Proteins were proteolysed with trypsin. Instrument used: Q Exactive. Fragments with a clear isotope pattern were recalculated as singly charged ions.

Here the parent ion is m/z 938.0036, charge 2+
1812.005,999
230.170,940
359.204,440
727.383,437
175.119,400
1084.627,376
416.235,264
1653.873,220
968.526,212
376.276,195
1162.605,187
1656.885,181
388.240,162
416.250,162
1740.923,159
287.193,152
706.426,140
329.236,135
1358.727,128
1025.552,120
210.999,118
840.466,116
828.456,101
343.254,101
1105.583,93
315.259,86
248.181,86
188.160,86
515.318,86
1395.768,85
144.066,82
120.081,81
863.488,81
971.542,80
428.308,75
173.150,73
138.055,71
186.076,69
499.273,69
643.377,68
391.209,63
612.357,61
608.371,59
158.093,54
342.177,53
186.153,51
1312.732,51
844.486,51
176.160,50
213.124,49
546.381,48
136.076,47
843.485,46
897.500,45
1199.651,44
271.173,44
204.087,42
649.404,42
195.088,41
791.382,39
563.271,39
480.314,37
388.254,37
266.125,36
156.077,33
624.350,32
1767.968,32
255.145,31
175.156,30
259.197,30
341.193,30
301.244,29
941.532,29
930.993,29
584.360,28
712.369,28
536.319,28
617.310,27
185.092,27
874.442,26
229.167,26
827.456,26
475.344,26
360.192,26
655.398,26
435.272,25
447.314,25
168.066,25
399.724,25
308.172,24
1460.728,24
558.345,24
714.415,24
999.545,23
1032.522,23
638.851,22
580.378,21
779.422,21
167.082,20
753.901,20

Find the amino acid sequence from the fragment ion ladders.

Taking the precursor at m/z 938.0036 with its charge of 2+, we get a neutral mass of 1873.993 Da.

Beginning at water plus a proton (19.018), read the y ions from the C-terminus:
y1 175.119: +156.101 = R
y3 435.272: +260.153 = possibly F + L/I (order not shown)
y4 536.319: +101.047 = T
y5 649.404: +113.085 = L/I
y6 706.426: +57.022 = G
y7 843.485: +137.059 = H
y8 971.542: +128.057 = Q
y9 1084.627: +113.085 = L/I
y10 1199.651: +115.024 = D
y11 1312.732: +113.081 = L/I
Last y ion to MH+: 562.27 = possibly M(+15.99) + W, after taking off the terminal +229.16 (order not shown)

b series (read from the N-terminus; start 1.007, a proton):
b1 287.193: +286.186 = G with the terminal +229.16
b2 416.235: +129.042 = E
b3 563.271: +147.036 = M(+15.99)
b5 791.382: +228.111 = possibly D + L/I, or E + V, or M + P (order not shown)
b7 1032.522: +241.140 = possibly L/I + Q (order not shown)

That gives [+229.1629]-GEM[+15.9949]LDLQHGLT(260.153 Da)R; these steps do not settle the rest. Each L may be isoleucine.

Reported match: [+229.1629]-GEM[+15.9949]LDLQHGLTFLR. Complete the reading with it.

Gap 260.153 -> FL (260.152)
Total: 1873.992 Da calculated, 1873.993 Da from the precursor.

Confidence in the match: 99%
Peak labels: intact tag 230.170, b5-CH4SO+ 727.383, y1+ 175.119, y9+ 1084.627, b2+ 416.235, b7-CH4SO+ 968.526, b9-CH4SO+ 1162.605, a2+ 388.240, b1+ 287.193, y6+ 706.426, b6-CH4SO+ 840.466, b8-CH4SO+ 1105.583, y12-CH4SO+ 1395.768, imm F 120.081, y8+ 971.542, b3-CH4SO+ 499.273, b4-CH4SO+ 612.357, y1-NH3+ 158.093, y11+ 1312.732, y7+ 843.485, y10+ 1199.651, y5+ 649.404, b5+ 791.382, b3+ 563.271, a1+ 259.197, y4+ 536.319, y3+ 435.272, internal-HGL 308.172, b7+ 1032.522